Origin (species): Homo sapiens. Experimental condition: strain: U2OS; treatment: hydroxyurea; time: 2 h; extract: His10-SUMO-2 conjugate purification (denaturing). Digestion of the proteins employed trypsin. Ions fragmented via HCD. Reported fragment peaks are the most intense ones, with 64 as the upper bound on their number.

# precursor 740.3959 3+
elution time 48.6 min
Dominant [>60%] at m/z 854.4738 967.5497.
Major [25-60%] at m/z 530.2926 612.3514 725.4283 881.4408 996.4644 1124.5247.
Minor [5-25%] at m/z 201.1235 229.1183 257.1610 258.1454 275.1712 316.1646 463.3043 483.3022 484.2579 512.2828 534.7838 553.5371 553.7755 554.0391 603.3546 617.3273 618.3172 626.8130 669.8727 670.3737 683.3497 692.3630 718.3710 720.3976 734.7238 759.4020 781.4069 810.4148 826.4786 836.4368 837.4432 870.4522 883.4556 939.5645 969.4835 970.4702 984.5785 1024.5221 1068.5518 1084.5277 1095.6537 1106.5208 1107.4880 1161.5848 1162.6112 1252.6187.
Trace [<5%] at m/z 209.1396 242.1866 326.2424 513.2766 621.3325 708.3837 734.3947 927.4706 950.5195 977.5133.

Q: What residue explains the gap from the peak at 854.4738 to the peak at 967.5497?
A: Observed 113.0759, residue mass 113.0841, matched to leucine or isoleucine (L/I).

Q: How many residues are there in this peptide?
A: The peptide has 19 residues.

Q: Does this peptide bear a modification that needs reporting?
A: No.

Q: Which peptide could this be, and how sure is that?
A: RNVLELEIKQDYTSPGTQK
ID confidence: 0.99

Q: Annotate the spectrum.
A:
internal IK: 242.1866
y2-H2O: 257.1610
y2-NH3: 258.1454
y2: 275.1712
b4: 483.3022
y5-H2O: 512.2828
y5: 530.2926
b10-H2O^2: 603.3546
b5: 612.3514
y6: 617.3273
y11^2: 626.8130
b11^2: 669.8727
b11^2 iso1: 670.3737
y12^2: 683.3497
y7: 718.3710
b6: 725.4283
p-H2O^3: 734.3947
p-NH3^3: 734.7238
a7: 826.4786
b14-H2O^2: 836.4368
b7-NH3: 837.4432
b7: 854.4738
y8: 881.4408
a8: 939.5645
b8-NH3: 950.5195
b8: 967.5497
y9: 996.4644
b9: 1095.6537
y10-H2O: 1106.5208
y10-NH3: 1107.4880
y10: 1124.5247
y11: 1252.6187

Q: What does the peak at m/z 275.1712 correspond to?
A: Ion: y2. m/z: 275.1712. Corresponds to the last 2 residues (QK), charge 1+.